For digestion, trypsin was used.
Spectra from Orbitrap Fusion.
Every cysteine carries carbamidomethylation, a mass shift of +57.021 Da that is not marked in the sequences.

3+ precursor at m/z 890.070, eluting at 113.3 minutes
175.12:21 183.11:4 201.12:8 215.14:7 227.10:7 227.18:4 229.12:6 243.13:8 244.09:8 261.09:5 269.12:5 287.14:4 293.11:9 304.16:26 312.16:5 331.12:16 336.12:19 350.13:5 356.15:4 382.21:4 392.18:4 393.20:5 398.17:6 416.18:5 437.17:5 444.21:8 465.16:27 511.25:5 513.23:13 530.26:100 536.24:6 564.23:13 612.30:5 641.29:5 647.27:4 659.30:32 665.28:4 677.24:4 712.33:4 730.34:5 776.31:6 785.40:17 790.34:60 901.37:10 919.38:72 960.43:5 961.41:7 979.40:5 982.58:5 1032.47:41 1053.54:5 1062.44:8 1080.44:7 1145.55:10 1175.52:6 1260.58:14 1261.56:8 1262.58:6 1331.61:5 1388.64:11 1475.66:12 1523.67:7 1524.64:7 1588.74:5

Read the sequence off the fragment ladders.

Given a precursor m/z of 890.070 and a charge of 3+, the neutral mass equals 2667.188 Da.

y ladder as read from the C-terminus, with water plus a proton (19.018) as the base:
y1 175.12: +156.10 = R
y2 304.16: +129.04 = E
y4 530.26: +226.10 = a gap that could be E + P
y5 659.30: +129.04 = E
y6 790.34: +131.04 = M
y7 919.38: +129.04 = E
y8 1032.47: +113.09 = L/I
y9 1145.55: +113.08 = L/I
y10 1260.58: +115.03 = D
y11 1331.61: +71.03 = A
y12 1388.64: +57.03 = G
y13 1475.66: +87.02 = S
Subtract the last y ion from the whole peptide (MH+): 1192.54 = a gap of unknown composition

b ladder from the N-terminus, baseline proton = 1.007:
b 336.12: +335.11 = a gap of unknown composition
b 465.16: +129.04 = E
b 564.23: +99.07 = V
b 665.28: +101.05 = T
b 979.40: +314.12 = a gap that could be Q + W
b 1080.44: +101.04 = T

Given the precursor mass, the b ion at 1080.44 and the y ion at 1475.66 break bonds that are 113.10 apart: L/I

From these steps alone: {335.11}EVT{314.12}TLSGADLLEME{226.10}ER. Read L as L or I.

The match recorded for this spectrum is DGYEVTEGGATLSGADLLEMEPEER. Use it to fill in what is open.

DGY accounts for the 335.11 gap (calc. 335.112).
EGGA accounts for the 314.12 gap (calc. 314.123).
PE accounts for the 226.10 gap (calc. 226.095).
The whole peptide comes to 2667.186 Da, against 2667.188 measured.

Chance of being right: 99%
Peak identities:
530.26	y4
919.38	y7
790.34	y6
1032.47	y8
659.30	y5
465.16	b4
304.16	y2
175.12	y1
336.12	b3
331.12	internal-SGAD
1260.58	y10
564.23	b5
513.23	y4-17
1475.66	y13
1388.64	y12
1145.55	y9
901.37	y7-18
293.11	internal-YE
201.12	internal-VT
244.09	internal-EGG
243.13	internal-LE
1062.44	b11-18
1080.44	b11
227.10	internal-EP
215.14	internal-TL
229.12	internal-EV
776.31	b7-18
1175.52	b12-18
536.24	a5
437.17	a4
979.40	b10
641.29	y5-18
1331.61	y11
261.09	internal-EM
416.18	y3-17
350.13	internal-GYE
665.28	b6
392.18	internal-YEV
647.27	b6-18
356.15	internal-EPE
287.14	y2-17
227.18	internal-LL
183.11	internal-VT-18